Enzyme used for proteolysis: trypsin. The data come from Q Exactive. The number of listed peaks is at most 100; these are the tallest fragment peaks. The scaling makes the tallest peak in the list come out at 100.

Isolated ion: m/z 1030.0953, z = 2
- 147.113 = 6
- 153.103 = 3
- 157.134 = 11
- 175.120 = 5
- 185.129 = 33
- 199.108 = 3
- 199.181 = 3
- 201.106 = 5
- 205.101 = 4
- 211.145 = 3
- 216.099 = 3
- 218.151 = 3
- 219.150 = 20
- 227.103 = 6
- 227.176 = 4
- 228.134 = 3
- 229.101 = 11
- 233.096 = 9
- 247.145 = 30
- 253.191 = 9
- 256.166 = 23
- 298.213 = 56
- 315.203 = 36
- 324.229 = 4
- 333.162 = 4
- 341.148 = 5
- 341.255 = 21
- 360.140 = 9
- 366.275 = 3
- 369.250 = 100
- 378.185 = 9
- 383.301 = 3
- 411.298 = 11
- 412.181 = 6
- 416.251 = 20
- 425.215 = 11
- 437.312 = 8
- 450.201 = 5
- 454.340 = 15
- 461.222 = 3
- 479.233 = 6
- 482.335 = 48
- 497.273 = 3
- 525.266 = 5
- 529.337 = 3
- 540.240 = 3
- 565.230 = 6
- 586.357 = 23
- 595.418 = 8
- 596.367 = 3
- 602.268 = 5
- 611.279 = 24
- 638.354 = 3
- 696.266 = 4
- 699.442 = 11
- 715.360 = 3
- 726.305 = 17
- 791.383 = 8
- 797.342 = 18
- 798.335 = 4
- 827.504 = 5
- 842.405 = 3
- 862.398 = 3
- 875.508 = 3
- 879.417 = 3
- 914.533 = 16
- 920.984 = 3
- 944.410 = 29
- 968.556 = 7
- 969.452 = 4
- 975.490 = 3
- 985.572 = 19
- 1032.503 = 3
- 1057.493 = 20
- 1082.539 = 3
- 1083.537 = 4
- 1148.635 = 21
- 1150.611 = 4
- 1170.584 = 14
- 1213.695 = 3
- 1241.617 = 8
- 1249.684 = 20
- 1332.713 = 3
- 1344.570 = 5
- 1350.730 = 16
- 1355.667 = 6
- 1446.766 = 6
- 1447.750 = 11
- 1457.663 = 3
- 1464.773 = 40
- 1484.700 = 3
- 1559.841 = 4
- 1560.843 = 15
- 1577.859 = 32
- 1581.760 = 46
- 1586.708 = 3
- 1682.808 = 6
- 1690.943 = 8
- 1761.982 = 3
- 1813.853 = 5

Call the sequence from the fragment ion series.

With a charge of 2+, the precursor at m/z 1030.0953 amounts to 2058.176 Da as a neutral molecule.

From the C-terminus, the y series, with water plus one proton (19.018) as its origin:
y1 147.113: +128.095 = K
y2 218.151: +71.038 = A
y3 315.203: +97.052 = P
y4 416.251: +101.048 = T
y5 529.337: +113.086 = L/I
y6 586.357: +57.020 = G
y7 699.442: +113.085 = L/I
y8 827.504: +128.062 = Q
y9 914.533: +87.029 = S
y10 985.572: +71.039 = A
y11 1148.635: +163.063 = Y
y12 1249.684: +101.049 = T
y13 1350.730: +101.046 = T
y14 1464.773: +114.043 = N
y15 1577.859: +113.086 = L/I
y16 1690.943: +113.084 = L/I
y17 1761.982: +71.039 = A
Remaining mass between the last y ion and MH+: 297.20 = an unread stretch

b series, N-terminal end first, starting from the mass of a proton (1.007):
b2 185.129: +184.122 = tentatively A + L/I, order unknown
b3 298.213: +113.084 = L/I
b4 369.250: +71.037 = A
b5 482.335: +113.085 = L/I
b6 595.418: +113.083 = L/I

Sequence with mass gaps: <gap 184.122>LALLNTTYASQLGLTPAK. I and L are not distinguished.

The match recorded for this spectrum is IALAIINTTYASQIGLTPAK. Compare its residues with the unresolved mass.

The gap of 184.122 is IA, calculated 184.121.
Its calculated mass is 2058.172 Da, and the precursor gives 2058.176.

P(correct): 99%
Annotation: 147.113: y1+; 218.151: y2+; 315.203: y3+; 416.251: y4+; 529.337: y5+; 586.357: y6+; 699.442: y7+; 827.504: y8+; 914.533: y9+; 985.572: y10+; 1148.635: y11+; 1249.684: y12+; 1350.730: y13+; 1464.773: y14+; 1577.859: y15+; 1690.943: y16+; 1761.982: y17+; 185.129: b2+; 298.213: b3+; 369.250: b4+; 482.335: b5+; 595.418: b6+; 1332.713: y13-H2O+; 1446.766: y14-H2O+; 1447.750: y14-NH3+; 1559.841: y15-H2O+; 1560.843: y15-NH3+; 157.134: a2+; 341.255: a4+; 454.340: a5+; 199.108: int TP; 199.181: int II-CO; 216.099: int NT; 227.176: int II; 228.134: int IN; 256.166: int ALA; 411.298: int LAII; 450.201: int YASQ
Likely co-fragmented peptide: FVMTPENALLFANADSYR (2+), giving 175.120: y1+; 247.145: b2+; 378.185: b3+; 425.215: y3+; 479.233: b4+; 540.240: y4+; 611.279: y5+